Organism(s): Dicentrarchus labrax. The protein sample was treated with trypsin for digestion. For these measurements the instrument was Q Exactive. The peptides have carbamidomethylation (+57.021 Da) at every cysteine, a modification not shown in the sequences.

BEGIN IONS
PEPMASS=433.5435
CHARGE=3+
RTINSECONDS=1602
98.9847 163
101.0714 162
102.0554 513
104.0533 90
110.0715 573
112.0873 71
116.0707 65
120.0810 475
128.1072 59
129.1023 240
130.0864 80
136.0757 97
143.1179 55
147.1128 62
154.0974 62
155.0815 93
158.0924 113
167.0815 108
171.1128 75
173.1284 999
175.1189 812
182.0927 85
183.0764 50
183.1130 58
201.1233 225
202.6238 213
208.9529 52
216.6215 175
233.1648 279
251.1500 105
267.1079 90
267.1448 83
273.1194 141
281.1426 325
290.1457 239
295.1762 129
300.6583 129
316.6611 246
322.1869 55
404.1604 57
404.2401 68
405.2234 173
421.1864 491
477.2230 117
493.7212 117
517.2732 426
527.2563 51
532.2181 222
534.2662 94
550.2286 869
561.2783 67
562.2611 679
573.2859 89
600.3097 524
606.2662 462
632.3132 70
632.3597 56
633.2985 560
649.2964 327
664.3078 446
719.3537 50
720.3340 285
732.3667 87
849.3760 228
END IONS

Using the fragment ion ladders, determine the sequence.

With a charge of 3+, the precursor at m/z 433.5435 amounts to 1297.609 Da as a neutral molecule.

Reading the y ions from the C-terminus, with water plus a proton (19.018) as the start:
y1 175.1189: +156.1011 = R
y2 290.1457: +115.0268 = D
y3 421.1864: +131.0407 = M
y4 550.2286: +129.0422 = E
y5 649.2964: +99.0678 = V
y6 720.3340: +71.0376 = A
y7 849.3760: +129.0420 = E
From: last y ion; to: whole peptide (MH+); difference: 449.24 = an open gap

From these steps alone: <449.24>EAVEMDR.

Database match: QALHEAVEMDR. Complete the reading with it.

QALH weighs 449.239, for the gap of 449.24.
Peptide mass: 1297.608 Da (calculated).

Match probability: 0.99
Annotated peaks:
m/z 101.0714: a1
m/z 102.0554: immonium E
m/z 104.0533: immonium M
m/z 110.0715: immonium H
m/z 112.0873: immonium R-NH3
m/z 143.1179: internal AV-CO
m/z 158.0924: y1-NH3
m/z 171.1128: internal AV
m/z 175.1189: y1
m/z 182.0927: b2-H2O
m/z 183.0764: b2-NH3
m/z 216.6215: b4-H2O^2
m/z 251.1500: internal LH
m/z 267.1079: y4-NH3^2
m/z 273.1194: y2-NH3
m/z 281.1426: b5-H2O^2
m/z 290.1457: y2
m/z 295.1762: b3-H2O
m/z 316.6611: b6-H2O^2
m/z 322.1869: internal ALH
m/z 404.1604: y3-NH3
m/z 421.1864: y3
m/z 493.7212: y8^2
m/z 532.2181: y4-H2O
m/z 550.2286: y4
m/z 561.2783: b5-H2O
m/z 562.2611: b5-NH3
m/z 632.3132: b6-H2O
m/z 633.2985: b6-NH3
m/z 649.2964: y5
m/z 720.3340: y6
m/z 732.3667: b7-NH3
m/z 849.3760: y7